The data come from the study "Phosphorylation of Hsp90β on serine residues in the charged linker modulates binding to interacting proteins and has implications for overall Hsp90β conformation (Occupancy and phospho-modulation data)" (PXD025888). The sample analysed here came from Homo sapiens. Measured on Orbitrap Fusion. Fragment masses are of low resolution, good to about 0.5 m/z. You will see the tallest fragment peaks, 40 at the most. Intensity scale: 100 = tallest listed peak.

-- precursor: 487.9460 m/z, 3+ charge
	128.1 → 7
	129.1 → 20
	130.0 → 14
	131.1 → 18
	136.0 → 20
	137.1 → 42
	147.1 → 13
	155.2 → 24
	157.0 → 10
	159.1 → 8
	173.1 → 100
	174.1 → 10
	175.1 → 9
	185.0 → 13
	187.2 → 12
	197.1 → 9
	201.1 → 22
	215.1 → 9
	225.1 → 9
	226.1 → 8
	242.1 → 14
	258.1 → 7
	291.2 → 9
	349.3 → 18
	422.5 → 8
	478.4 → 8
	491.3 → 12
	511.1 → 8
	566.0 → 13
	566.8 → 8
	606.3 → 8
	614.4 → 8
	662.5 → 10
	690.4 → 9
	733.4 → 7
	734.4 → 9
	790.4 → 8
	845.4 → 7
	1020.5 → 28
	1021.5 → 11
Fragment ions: y1 at 155.2; y2 at 291.2; y4 at 491.3; y5 at 606.3; y6 at 734.4; y9 at 1020.5; b2 at 201.1; y1-H2O at 137.1; y7-NH3 at 845.4; y10-H2O++ at 566.0; a2 at 173.1; y9 M+1 at 1021.5
Call: SIIQSAQQDSIK(+8)K(+8)
Estimated confidence: very high
Precursor mass error: -0.5 ppm
Bond coverage: 7 of 12
From protein: Stalled ribosome sensor GCN1 (GCN1, Q92616)
Residues: 777-789
Organism: Homo sapiens
Residues whose order the peaks leave open: S1-I2, I3-Q4, S5-Q7, S10-I11